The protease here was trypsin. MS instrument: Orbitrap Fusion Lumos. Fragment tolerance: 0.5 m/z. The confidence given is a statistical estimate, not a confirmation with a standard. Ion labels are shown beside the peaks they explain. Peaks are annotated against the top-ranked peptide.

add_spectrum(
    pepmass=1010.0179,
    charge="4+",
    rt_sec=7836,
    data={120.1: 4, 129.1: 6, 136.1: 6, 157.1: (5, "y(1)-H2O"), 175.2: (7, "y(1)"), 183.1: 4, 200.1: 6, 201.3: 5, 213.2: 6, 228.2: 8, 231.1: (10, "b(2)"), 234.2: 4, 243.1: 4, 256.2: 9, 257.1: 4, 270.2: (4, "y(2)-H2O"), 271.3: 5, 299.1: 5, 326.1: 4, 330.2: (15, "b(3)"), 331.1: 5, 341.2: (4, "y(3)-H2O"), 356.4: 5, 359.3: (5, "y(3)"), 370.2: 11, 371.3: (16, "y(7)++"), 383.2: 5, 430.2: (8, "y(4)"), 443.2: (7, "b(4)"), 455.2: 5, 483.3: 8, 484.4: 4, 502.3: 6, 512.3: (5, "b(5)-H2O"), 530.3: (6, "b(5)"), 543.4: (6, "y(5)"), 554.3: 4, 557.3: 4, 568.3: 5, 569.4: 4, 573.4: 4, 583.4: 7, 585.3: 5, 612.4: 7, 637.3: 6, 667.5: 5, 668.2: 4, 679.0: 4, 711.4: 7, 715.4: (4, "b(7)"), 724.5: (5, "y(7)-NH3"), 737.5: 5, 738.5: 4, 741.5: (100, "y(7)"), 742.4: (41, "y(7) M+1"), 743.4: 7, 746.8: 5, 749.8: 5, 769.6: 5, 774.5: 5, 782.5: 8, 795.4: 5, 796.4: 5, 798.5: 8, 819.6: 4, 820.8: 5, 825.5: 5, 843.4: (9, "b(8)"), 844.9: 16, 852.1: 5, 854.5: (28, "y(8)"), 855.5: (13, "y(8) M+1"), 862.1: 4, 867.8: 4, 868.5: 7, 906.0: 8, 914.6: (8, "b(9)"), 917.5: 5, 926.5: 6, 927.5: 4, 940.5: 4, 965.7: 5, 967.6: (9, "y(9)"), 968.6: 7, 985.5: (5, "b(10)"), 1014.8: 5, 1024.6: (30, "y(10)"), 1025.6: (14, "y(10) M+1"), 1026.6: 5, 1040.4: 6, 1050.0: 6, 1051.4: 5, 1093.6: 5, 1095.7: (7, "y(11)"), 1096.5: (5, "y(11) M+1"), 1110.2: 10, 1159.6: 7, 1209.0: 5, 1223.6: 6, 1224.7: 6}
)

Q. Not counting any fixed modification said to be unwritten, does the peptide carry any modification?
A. Yes, the peptide carries carbamidomethylation on C11, oxidation on M13 and oxidation on M23.

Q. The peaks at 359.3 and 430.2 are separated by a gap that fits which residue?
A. They sit 70.9 apart, and that matches alanine (A) (residue mass 71.0).

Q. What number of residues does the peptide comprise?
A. 40 residues.

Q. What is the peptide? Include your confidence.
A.
#1 TEVLSGQQAAC(cam)EM(ox)AALDEVGHVM(ox)AAIVGAAGLLPTLAAIR - confident

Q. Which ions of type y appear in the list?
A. y1, y3, y4, y5, y7, y8, y9, y10 and y11.